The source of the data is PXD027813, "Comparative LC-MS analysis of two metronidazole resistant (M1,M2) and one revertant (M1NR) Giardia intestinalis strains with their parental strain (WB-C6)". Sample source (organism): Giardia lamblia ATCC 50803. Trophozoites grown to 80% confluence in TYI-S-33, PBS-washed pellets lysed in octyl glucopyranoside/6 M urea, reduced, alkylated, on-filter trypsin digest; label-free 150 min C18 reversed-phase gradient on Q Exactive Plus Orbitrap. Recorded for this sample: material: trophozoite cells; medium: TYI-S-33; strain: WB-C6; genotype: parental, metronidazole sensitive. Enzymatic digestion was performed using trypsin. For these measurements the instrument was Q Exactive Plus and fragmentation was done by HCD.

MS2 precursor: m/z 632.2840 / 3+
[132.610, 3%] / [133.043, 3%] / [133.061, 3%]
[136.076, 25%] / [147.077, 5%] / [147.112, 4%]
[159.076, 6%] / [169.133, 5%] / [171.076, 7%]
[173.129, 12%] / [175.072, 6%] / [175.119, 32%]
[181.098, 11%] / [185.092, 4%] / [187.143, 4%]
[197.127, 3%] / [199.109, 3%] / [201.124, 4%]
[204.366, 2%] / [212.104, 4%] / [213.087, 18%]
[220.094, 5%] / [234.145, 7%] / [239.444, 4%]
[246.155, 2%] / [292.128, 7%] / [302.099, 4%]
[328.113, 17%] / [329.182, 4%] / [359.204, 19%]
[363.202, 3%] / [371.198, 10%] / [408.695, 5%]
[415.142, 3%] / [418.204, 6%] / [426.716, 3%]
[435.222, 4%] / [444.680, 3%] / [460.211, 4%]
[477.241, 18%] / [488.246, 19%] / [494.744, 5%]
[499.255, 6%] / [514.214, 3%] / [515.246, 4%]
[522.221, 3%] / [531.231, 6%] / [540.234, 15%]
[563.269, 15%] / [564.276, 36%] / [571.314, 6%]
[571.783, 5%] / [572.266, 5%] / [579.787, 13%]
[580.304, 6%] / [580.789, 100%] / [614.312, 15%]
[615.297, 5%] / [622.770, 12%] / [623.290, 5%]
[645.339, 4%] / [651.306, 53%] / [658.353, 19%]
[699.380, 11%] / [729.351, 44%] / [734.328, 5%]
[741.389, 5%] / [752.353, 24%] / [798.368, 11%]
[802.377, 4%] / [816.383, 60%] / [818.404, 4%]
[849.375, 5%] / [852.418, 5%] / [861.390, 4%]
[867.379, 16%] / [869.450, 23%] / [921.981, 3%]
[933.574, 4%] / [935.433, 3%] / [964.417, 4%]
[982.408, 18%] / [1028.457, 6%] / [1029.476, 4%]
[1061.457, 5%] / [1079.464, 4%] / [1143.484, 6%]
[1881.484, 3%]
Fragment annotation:
147.077 → a2
169.133 → internal-PV-CO
175.072 → b2
175.119 → y1
185.092 → internal-SP
197.127 → internal-PV
213.087 → internal-PD
328.113 → internal-PDD
363.202 → y3
408.695 → b8^2
415.142 → internal-DSPD
418.204 → b4
460.211 → y4-NH3
477.241 → y4
531.231 → y10-H2O^2
540.234 → y10^2
564.276 → y5
622.770 → b12^2
651.306 → y6
729.351 → b7
752.353 → y7
798.368 → b8-H2O
816.383 → b8
849.375 → y8-H2O
867.379 → y8
982.408 → y9
1028.457 → b10
1061.457 → y10-H2O
1079.464 → y10
1143.484 → b11
Proposed sequence: SSSRPVDSPDDTSSNTSR - near certain, 99%
Elemental formula: C72H119N25O35; Theoretical neutral mass: 1893.8300 Da; Error: +0.1 ppm; Matched intensity: 48%; Bonds covered: 12 of 17; Taxon: Giardia intestinalis; Order not fixed by the main ion series: S3-R4, P5-D7, T16-S17